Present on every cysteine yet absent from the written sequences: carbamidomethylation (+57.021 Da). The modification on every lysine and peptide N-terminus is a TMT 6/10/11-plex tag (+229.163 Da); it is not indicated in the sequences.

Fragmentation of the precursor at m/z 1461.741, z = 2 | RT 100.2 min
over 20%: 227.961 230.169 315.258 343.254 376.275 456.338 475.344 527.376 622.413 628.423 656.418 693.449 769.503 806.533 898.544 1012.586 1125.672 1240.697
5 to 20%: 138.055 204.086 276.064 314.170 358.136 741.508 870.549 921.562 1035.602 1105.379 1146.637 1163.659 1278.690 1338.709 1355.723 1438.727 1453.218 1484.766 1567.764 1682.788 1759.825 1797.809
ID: ILAELENIDDECDQNDIAFVK [0.99]
Modified residues: only the fixed ones; Monoisotopic mass: 2921.4734 Da; Matched intensity: 96%; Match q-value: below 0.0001; Protein match: Hulk, isoform F (hlk, E1JGY6); Taxon: Drosophila melanogaster; Measured neutral mass: 2921.467 Da; Order not fixed by the main ion series: none
Labelled peaks:
376.275 → y1
475.344 → y2
622.413 → y3
693.449 → y4
806.533 → y5
921.562 → y6
1035.602 → y7
1163.659 → y8
1278.690 → y9
1438.727 → y10
1567.764 → y11
1682.788 → y12
1797.809 → y13
343.254 → b1
456.338 → b2
527.376 → b3
656.418 → b4
769.503 → b5
898.544 → b6
1012.586 → b7
1125.672 → b8
1240.697 → b9
1355.723 → b10
1484.766 → b11
1759.825 → b13
1146.637 → y8-NH3
1338.709 → b10-NH3
315.258 → a1
628.423 → a4
741.508 → a5
870.549 → a6
1453.218 → prec-NH3²⁺
276.064 → internal-CD
314.170 → internal-LAE
358.136 → internal-DQN
230.169 → whole tag

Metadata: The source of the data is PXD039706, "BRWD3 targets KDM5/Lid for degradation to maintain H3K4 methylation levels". Species sampled: Drosophila melanogaster. The sample: material: embryos; time: 18-24 h after egg laying; extract: anti-HA immunoprecipitation; mixed conditions: BRWD3-HA IP and Oregon-R control IP, 3 replicates each. Protease for the digest: trypsin. Precursors were fragmented using HCD; instrument: Orbitrap Fusion.